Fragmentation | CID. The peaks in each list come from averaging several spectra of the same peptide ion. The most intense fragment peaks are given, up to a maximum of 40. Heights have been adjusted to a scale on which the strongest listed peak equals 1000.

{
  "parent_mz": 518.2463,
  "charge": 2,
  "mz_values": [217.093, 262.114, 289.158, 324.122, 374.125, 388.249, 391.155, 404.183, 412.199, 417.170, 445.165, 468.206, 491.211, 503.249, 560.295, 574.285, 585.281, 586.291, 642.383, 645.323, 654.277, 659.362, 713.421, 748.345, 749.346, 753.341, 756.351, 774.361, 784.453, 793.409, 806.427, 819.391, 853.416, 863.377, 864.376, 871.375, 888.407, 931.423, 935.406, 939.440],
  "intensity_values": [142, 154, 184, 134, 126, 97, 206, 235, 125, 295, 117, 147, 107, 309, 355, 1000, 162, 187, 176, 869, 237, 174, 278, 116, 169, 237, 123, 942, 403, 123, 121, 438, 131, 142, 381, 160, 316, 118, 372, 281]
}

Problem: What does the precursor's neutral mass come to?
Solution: Using (m/z − 1.00728) × 2, the mass is 1034.478 Da.

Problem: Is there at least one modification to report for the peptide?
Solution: None to report.

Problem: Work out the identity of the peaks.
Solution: 289.158: y2 +NR, 404.183: y3 +D, 503.249: y4 +V, 574.285: y5 +A, 645.323: y6 +A, 774.361: y7 +E, 888.407: y8 +N, 262.114: b2 +FN, 391.155: b3 +E, 756.351: y7-H2O, 871.375: y8-NH3, 374.125: b3-NH3, 445.165: b4-NH3

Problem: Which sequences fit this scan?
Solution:
1. FNEAAVDNR - very high, 99%

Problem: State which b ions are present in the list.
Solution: b2 and b3.

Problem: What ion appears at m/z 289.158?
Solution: For m/z 289.158, the assignment is y2: the last 2 residues (NR), charge 1+.